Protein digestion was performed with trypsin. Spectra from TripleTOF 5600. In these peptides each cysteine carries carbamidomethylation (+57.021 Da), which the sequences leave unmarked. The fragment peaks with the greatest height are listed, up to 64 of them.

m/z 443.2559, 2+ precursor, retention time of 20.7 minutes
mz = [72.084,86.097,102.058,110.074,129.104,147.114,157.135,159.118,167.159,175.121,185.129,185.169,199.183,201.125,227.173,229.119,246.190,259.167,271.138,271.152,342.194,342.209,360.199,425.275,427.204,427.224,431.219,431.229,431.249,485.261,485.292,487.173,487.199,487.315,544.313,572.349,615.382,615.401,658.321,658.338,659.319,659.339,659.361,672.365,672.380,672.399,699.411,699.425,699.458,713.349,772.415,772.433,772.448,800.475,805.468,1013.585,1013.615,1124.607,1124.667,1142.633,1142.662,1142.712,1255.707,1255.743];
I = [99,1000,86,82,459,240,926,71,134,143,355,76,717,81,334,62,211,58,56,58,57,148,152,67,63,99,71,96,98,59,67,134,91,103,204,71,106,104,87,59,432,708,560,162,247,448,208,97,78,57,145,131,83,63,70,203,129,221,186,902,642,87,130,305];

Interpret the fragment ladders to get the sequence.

The precursor ion at m/z 443.2559 carries charge 2+, so its neutral mass is 884.497 Da.

y ladder, starting at 19.018 for water plus a proton, read from the C-terminus:
y1 175.121: +156.103 = R
y3 360.199: +185.078 = a gap (could be A + N, or G + Q, in either order)
y4 431.229: +71.030 = A
y5 544.313: +113.084 = L/I
y6 659.339: +115.026 = D
y7 772.433: +113.094 = L/I
Between the last y ion and the whole peptide (MH+): 113.07 = L/I

For the b series, read from the N-terminus and start from a proton (1.007):
b2 227.173: +226.166 = maybe L/I + L/I
b3 342.209: +115.036 = D

Combined: LLDLA<185.078>R. These steps give only the mass of each gap. L stands for leucine or isoleucine, which have the same mass.

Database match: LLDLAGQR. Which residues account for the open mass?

Gap 185.078 -> GQ (185.080)
Its calculated mass is 884.508 Da, and the precursor gives 884.497.

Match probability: 90%
Labelled peaks:
86.097,Imm-L/I
175.121,y1
199.183,a2
227.173,b2
342.209,b3
360.199,y3
431.229,y4
544.313,y5
659.339,y6
772.433,y7